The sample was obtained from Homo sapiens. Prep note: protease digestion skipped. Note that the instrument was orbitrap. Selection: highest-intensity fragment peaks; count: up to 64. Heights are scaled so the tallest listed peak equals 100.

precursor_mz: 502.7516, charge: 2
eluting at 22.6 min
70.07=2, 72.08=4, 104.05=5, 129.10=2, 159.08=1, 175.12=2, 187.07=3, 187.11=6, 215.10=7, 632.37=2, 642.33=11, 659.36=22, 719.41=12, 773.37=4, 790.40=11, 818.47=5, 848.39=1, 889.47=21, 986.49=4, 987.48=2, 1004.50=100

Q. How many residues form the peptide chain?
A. The peptide has 9 residues.

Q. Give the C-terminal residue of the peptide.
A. Arginine (R).

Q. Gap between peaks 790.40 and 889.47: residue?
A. The interval measures 99.07 and matches valine (V), residue mass 99.07.

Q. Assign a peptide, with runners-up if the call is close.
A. DVMPSGRSR - 99%

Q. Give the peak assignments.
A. 70.07 (P immonium), 72.08 (V immonium), 104.05 (M immonium), 175.12 (y1), 187.11 (a2), 215.10 (b2), 642.33 (y6-NH3), 659.36 (y6), 773.37 (y7-NH3), 790.40 (y7), 889.47 (y8), 1004.50 (p)